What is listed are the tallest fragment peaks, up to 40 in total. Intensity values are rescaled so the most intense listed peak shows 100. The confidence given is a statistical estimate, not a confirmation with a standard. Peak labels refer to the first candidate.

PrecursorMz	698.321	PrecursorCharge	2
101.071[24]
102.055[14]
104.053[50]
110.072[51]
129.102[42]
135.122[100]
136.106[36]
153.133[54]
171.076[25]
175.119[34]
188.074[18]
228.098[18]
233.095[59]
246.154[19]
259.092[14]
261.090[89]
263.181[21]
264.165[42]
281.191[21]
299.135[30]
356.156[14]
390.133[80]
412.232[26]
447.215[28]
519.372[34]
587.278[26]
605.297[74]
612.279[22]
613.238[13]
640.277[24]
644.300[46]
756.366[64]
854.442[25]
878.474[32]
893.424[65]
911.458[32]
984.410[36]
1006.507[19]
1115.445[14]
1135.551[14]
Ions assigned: y1 153.133, y2 281.191, y3 412.232, y6 756.366, y7 893.424, y7^2 447.215, y8 1006.507, y9 1135.551, b2 261.090, b3 390.133, b5 640.277, b8 984.410, b9 1115.445, y1-H2O 135.122, y1-NH3 136.106, y2-H2O 263.181, y2-NH3 264.165, a2 233.095, a5 612.279, int EE 259.092, imm Q 101.071, imm E 102.055, imm M 104.053, imm H 110.072
Top hit: MEELHSQEMQK[Label:13C(6)] (confidence 0.99)
Elemental formula: C50[13C]6H92N16O21S2
Theoretical neutral mass: 1394.6266 Da
From protein: Splicing factor, proline- and glutamine-rich (Sfpq, Q8VIJ6)
Protein positions: 541-551

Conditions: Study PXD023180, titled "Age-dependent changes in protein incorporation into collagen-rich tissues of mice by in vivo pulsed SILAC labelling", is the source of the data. The biological material was derived from Mus musculus. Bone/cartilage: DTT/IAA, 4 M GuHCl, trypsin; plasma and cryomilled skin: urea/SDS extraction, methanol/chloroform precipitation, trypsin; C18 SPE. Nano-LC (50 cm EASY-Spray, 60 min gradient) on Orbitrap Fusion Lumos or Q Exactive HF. Sample details: treatment: pulsed SILAC heavy lysine diet. Enzyme used for proteolysis: trypsin. Fragmentation used: HCD.